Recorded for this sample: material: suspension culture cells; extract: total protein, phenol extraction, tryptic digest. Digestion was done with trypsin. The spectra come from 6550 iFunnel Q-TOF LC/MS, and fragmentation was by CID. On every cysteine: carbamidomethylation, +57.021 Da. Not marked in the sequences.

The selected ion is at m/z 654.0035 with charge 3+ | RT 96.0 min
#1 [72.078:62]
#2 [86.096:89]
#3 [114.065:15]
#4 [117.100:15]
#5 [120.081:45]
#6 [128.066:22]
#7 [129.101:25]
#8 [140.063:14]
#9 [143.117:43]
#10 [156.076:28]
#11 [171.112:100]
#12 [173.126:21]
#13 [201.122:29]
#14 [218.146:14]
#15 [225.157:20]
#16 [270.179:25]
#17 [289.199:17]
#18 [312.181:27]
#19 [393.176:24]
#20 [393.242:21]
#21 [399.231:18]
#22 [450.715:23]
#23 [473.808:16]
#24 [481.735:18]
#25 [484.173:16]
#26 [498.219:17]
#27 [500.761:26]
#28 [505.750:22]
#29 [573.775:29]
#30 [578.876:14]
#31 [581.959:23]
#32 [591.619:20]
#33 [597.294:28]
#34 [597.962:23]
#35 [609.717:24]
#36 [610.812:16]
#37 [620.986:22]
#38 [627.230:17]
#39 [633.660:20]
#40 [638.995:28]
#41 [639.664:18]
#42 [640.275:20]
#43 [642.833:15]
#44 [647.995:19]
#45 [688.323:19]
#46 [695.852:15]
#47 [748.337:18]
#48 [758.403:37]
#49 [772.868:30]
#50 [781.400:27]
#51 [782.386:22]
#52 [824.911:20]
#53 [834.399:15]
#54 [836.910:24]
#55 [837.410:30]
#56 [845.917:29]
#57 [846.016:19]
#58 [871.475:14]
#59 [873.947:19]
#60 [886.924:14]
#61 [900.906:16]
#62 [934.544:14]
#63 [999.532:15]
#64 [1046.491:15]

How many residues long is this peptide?
Residues: 16.

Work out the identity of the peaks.
y2 +HR (312.181), y6 (758.403), y7 +I (871.475), y8 +Q (999.532), y11(2+) +DFE (695.852), y12(2+) +K(+43.01) (781.400), y13(2+) +E (845.917), b2 +GL (171.112), b3 +V (270.179), b4 +E (399.231), b14(2+) (824.911), y12-17(2+) (772.868), y13-18(2+) (836.910), y13-17(2+) (837.410), y14-17(2+) (886.924), a2 (143.117), precursor-18(3+) (647.995), imm. V (72.078), imm. L/I (86.096), imm. F (120.081)

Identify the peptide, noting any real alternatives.
GLVEK(+43.01)DFEQIGEFLHR
Probability correct: 90%

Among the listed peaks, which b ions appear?
b2, b3, b4 and b14.

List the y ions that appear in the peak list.
y2, y6, y7, y8, y11, y12 and y13.

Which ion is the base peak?
That peak, m/z 171.112, is b2: the first 2 residues (GL), charge 1+.

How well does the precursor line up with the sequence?
theoretical_mz=654.0023; error=+1.9 ppm.